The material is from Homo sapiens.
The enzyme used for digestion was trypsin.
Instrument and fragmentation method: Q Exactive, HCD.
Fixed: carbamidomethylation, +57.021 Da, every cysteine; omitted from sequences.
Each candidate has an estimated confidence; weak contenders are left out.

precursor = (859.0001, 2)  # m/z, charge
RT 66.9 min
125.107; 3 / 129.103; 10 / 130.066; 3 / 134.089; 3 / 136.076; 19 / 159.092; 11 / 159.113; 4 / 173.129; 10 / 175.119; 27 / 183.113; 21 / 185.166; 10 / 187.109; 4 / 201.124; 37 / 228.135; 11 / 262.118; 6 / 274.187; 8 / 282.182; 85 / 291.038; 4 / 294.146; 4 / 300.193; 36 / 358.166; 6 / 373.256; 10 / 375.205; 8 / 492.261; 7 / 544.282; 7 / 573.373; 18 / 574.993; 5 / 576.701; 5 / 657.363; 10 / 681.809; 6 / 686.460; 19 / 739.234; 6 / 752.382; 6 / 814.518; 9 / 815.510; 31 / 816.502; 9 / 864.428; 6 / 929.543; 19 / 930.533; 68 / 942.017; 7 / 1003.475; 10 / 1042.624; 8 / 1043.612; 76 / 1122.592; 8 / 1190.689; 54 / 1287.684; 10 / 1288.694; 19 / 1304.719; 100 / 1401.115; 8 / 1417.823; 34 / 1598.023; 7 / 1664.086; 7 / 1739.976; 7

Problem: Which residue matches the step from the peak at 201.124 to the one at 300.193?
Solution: The separation is 99.069, consistent with valine (V) at residue mass 99.068.

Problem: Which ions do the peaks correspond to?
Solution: internal-SV-CO = 159.11, a2 = 173.13, y1 = 175.12, b2-H2O = 183.11, internal-SV = 187.11, b2 = 201.12, internal-IN = 228.14, internal-NF = 262.12, y2 = 274.19, b3-H2O = 282.18, b3 = 300.19, y3 = 373.26, internal-INF = 375.21, y5 = 573.37, b6-NH3 = 657.36, y6 = 686.46, y7 = 815.51, y8 = 930.53, y9 = 1043.61, y10 = 1190.69, y11-NH3 = 1287.68, y11 = 1304.72, y12 = 1417.82

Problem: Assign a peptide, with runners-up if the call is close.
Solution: ISVINFLDQ(deam)LSLVVR (firm, 98%)

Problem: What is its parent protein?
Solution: EKC/KEOPS complex subunit LAGE3 (LAGE3, Q14657), residues 118 to 132.